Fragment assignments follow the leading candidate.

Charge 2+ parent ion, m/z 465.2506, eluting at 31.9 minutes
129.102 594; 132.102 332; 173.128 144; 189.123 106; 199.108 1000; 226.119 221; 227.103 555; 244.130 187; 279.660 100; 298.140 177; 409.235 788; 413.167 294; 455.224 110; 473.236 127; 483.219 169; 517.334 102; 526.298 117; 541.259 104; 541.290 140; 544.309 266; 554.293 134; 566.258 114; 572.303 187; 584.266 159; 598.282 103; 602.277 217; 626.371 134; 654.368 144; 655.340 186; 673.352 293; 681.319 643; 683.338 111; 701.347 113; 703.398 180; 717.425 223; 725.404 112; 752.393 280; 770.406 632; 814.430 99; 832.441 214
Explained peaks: 132.102 [y1]; 199.108 [a2]; 227.103 [b2]; 298.140 [b3]; 413.167 [b4]; 517.334 [y5]; 541.259 [b5]; 598.282 [b6]; 681.319 [b7-H2O]; 703.398 [y7]; 814.430 [y8-H2O]; 832.441 [y8]
Best hit: PEADKGTVL (high, 99%)
PTMs: none | Precursor error: +0.1 ppm | Bond coverage: 7 of 8 | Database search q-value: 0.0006 | Protein match: Thioredoxin domain-containing protein 5 (TXNDC5, Q8NBS9) | Residues: 317-325 | Protein's organism: Homo sapiens | Precursor neutral mass: 928.487 Da | Order not fixed by the main ion series: T7-V8

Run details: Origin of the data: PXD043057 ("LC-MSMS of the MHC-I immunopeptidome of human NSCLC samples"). Derived from Homo sapiens. Experimental condition: material: lung tumor tissue; clinical group: non-small cell lung carcinoma; extract: MHC class I immunoprecipitation (W6/32), eluted peptides. The workflow contained no protease digestion step. Measured on orbitrap.